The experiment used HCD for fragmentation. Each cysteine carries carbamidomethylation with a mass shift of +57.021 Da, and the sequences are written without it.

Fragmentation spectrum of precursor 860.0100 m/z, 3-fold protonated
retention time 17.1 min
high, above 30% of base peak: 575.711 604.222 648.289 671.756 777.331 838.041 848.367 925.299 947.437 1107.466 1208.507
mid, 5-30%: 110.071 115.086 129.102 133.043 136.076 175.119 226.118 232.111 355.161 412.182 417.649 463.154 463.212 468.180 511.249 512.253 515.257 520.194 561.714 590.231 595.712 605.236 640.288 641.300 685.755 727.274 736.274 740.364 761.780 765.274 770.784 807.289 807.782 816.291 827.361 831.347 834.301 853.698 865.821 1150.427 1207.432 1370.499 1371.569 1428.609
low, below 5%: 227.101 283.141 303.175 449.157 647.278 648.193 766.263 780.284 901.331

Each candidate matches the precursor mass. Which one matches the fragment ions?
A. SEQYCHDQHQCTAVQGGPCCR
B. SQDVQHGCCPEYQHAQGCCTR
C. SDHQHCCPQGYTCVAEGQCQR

Answer: C
Looking at matched b and y ions, we get 1 for A, 1 for B and 28 for C.

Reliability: 99%
Labelled peaks: 110.071 imm(H), 133.043 imm(C(cam)), 136.076 imm(Y), 175.119 y1, 226.118 int(PQ), 232.111 y3^2+, 283.141 int(PQG), 303.175 y2, 463.154 b7^2+, 463.212 y3, 468.180 b4, 575.711 b9^2+, 595.712 b10-17^2+, 604.222 b10^2+, 605.236 b5, 648.289 y5, 685.755 b11^2+, 727.274 b12-18^2+, 736.274 b12^2+, 765.274 b6, 777.331 y6, 807.289 b13-18^2+, 807.782 b13-17^2+, 816.291 b13^2+, 827.361 y14^2+, 831.347 y7-17, 848.367 y7, 865.821 b14^2+, 901.331 b15^2+, 925.299 b7, 947.437 y8, 1107.466 y9, 1150.427 b9, 1207.432 b10, 1208.507 y10, 1370.499 b11, 1371.569 y11, 1428.609 y12